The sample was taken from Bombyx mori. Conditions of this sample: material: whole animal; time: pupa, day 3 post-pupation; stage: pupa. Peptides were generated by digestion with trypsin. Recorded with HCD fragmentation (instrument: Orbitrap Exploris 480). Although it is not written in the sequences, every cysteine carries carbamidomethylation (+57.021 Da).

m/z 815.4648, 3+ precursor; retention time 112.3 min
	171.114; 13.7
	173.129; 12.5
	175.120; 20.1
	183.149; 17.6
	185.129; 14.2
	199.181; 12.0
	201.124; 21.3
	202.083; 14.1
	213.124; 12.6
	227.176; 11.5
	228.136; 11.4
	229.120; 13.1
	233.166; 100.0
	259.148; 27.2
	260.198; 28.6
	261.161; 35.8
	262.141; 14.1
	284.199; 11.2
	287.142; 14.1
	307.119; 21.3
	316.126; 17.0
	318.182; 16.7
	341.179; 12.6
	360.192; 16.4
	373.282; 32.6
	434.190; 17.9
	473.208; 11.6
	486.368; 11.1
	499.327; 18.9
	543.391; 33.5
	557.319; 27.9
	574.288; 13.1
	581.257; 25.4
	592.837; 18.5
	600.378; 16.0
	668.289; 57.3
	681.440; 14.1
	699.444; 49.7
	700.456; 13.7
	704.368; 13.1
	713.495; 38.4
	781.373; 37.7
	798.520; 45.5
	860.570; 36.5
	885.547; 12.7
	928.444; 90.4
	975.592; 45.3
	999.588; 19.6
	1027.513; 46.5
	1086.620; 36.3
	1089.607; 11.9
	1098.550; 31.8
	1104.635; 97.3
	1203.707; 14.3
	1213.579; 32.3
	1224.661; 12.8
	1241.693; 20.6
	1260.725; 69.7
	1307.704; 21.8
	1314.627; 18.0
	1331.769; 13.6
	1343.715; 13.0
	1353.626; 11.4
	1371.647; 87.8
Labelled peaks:
| m/z | ion |
|---|---|
| 260.198 | y2 |
| 373.282 | y3 |
| 486.368 | y4 |
| 543.391 | y5 |
| 713.495 | y7 |
| 860.570 | y8 |
| 975.592 | y9 |
| 1104.635 | y10 |
| 1203.707 | y11 |
| 1260.725 | y12 |
| 1331.769 | y13 |
| 499.327 | b5 |
| 600.378 | b6 |
| 699.444 | b7 |
| 798.520 | b8 |
| 885.547 | b9 |
| 999.588 | b10 |
| 557.319 | b11^2 |
| 592.837 | b12^2 |
| 1241.693 | b13 |
| 1086.620 | y10-18 |
| 681.440 | b7-18 |
| 1224.661 | b13-17 |
| 171.114 | int(GL) |
| 173.129 | int(TV-28) |
| 185.129 | int(AL) |
| 199.181 | int(IL-28) |
| 201.124 | int(TV) |
| 202.083 | int(SN) |
| 227.176 | int(IL) |
| 228.136 | int(AGV) |
| 229.120 | int(VE) |
| 284.199 | int(LGI) |
| 316.126 | int(SNN) |
Putative IDs: {"KVSALTVVSNNAGVEDFGLGILLK": "firm, 99%"}
Theoretical neutral mass: 2443.3686 Da
Error: +1.6 ppm
Species: Bombyx mori
Further peaks fit a co-eluting peptide: LFGTDAVFLSFGDDK [z=2] - b2 261.161, y2 262.141, b3 318.182, y4 434.190, y5 581.257, y6 668.289, b7 704.368, y7 781.373, y8 928.444, y9 1027.513, y10 1098.550, y11 1213.579, y12 1314.627, y13 1371.647